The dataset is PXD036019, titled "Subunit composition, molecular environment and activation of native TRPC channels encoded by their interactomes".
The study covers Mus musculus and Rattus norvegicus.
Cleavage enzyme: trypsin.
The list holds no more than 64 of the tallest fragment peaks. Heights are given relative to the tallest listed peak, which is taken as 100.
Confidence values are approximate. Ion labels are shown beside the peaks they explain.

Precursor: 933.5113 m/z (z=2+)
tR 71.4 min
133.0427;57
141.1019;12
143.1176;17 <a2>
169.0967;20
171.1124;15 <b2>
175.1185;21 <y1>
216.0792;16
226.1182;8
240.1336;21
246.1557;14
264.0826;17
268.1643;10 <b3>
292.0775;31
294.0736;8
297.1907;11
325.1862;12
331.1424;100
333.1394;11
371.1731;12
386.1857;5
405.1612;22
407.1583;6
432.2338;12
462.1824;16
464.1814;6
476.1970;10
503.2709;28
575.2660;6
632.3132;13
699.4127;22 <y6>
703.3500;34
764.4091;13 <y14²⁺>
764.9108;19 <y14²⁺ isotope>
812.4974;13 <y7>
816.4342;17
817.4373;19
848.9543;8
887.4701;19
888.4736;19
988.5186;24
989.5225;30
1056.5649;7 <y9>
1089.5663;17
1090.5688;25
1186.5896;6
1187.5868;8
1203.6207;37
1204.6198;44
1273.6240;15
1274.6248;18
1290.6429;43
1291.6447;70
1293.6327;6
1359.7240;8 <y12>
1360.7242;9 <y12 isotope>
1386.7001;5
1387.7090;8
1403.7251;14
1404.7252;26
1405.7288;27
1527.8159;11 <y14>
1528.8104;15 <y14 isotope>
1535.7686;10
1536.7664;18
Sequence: VAPAPAGVFT[Formyl]DIPISNIR
Conf.: uncertain
Neutral mass: 1865.008 Da